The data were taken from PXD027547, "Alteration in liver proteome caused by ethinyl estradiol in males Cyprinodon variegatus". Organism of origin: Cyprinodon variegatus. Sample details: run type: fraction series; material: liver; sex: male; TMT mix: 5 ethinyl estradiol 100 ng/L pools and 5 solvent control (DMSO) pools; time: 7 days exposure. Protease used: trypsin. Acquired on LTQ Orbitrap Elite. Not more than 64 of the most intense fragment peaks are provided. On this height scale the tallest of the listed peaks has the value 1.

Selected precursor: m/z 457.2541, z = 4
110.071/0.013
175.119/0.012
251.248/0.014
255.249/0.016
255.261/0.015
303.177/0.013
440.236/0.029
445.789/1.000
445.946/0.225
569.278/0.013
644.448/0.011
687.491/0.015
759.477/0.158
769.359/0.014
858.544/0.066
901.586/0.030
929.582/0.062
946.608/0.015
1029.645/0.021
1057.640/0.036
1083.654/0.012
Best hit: (+229.16)-GK(+229.16)DVAQAEEHQR
Confidence: almost certain
Alternative assignments: none in contention
Precursor error: +1.4 ppm; Matched intensity: 27%; Bond coverage: 9 of 11; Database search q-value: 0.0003; Neutral mass: 1824.987 Da; Residues whose order the peaks leave open: G1-K2, A7-E8
Explained peaks:
imm(H)	110.071
y1	175.119
y2	303.177
y3	440.236
y4	569.278
b2	644.448
b3	759.477
y6	769.359
b4	858.544
a5	901.586
b5	929.582
a6	1029.645
b6	1057.640